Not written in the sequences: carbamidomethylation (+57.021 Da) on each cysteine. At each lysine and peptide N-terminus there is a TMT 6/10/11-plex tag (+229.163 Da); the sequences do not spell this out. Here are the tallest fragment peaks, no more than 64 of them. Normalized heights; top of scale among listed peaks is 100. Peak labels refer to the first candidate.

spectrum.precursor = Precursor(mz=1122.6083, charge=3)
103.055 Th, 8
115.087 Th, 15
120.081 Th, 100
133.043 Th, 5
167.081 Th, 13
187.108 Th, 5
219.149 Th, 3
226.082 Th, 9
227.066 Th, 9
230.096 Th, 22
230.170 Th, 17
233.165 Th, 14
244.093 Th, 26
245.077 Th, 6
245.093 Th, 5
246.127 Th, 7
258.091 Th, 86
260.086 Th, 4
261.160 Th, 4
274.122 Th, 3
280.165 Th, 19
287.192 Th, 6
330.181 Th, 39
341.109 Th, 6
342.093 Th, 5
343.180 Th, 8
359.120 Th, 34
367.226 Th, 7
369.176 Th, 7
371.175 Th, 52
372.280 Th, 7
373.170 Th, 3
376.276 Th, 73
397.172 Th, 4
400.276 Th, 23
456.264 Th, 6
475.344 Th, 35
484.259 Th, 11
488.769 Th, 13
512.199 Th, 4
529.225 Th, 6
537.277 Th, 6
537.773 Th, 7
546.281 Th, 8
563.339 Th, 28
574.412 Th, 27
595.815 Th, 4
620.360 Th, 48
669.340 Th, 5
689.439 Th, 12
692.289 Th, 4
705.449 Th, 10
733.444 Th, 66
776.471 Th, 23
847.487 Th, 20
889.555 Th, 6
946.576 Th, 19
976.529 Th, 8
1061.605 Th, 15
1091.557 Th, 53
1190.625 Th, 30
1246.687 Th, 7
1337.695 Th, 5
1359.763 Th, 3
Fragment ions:
y1 +K 376.28
y2 +V 475.34
y3 +V 574.41
y4 +D 689.44
y5 +S 776.47
y6 +I 889.56
y7 +G 946.58
y8 +N[Deamidated] 1061.61
y10 +GQ 1246.69
y11 +L 1359.76
b1 +G 287.19
b2 +L 400.28
b3 +Y 563.34
b4 +G 620.36
b5 +I 733.44
b6 +N 847.49
b7 +E 976.53
b8 +D 1091.56
b9 +V 1190.63
b10 +F 1337.70
a2 372.28
a5 705.45
int. SV 187.11
int. NE-H2O 226.08
int. ED-H2O 227.07
int. PC-CO 230.10
int. FL-CO 233.17
int. NE 244.09
int. ED 245.08
int. CI-CO 246.13
int. PC 258.09
int. FL 261.16
int. CI 274.12
int. NED-H2O 341.11
int. NED 359.12
int. PCI 371.18
int. N[Deamidated]GIS 373.17
int. PCIL 484.26
int. PCILGQ 669.34
F immonium 120.08
C(cam) immonium 133.04
cleaved tag 230.17
Proposed sequence: GLYGINEDVFLSVPCILGQN[Deamidated]GISDVVK
Probability correct: 0.99
Modifications: deamidation on N20
Elemental formula: C146[13C]8H247N33[15N]2O46S
Mass error: +1.1 ppm
Matched intensity: 83%
Bonds covered: 20 of 26
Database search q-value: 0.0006
Organism: Mus musculus

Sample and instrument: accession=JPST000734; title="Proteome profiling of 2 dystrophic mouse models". The biological source of the sample is Mus musculus. The sample: strain: C57BL/6 background; material: tibialis anterior muscle; health: mixed: healthy and Duchenne muscular dystrophy models; time: 16 weeks of age; multiplexed genotypes: wild type, mdx, mdx52 (3 mice each); fraction: IEF fraction 01. The protein sample was treated with trypsin for digestion. The fragmentation method was HCD, and the measurements were made on Q Exactive.